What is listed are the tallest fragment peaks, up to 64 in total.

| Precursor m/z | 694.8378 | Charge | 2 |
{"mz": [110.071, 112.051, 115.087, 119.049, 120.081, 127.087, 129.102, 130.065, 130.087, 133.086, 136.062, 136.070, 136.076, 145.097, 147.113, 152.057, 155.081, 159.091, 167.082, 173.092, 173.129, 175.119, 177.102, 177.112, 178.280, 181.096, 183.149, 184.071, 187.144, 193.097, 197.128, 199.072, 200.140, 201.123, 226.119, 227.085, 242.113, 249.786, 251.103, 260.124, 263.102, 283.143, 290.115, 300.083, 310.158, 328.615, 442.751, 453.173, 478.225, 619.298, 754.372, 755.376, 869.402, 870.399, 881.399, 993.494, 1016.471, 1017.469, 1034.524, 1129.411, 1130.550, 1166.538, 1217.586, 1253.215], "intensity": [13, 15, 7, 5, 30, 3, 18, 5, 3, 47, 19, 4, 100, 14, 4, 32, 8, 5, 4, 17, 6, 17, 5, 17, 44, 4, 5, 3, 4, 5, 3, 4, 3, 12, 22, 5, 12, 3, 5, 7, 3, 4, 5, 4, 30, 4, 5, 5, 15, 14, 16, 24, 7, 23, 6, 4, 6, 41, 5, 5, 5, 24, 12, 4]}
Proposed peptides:
  TASLFDYLSSER (very high)
Monoisotopic mass: 1387.6620 Da; Backbone bonds with an ion: 7 of 11; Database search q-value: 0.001; Protein: Centromere protein I (Cenpi, Q8K1K4); Order not fixed by the main ion series: T1-A2, Y7-L8, S9-E11
Fragment ions:
175.119 → y1
478.225 → y4
754.372 → y6
869.402 → y7
1016.471 → y8
173.092 → b2
260.124 → b3
155.081 → b2-18
242.113 → b3-18
145.097 → a2
120.081 → imm F
136.076 → imm Y

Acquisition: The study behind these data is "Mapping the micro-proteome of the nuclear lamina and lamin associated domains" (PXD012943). The sample under study is from Mus musculus. Protease used: trypsin. MS/MS on LTQ Orbitrap, fragmentation by HCD.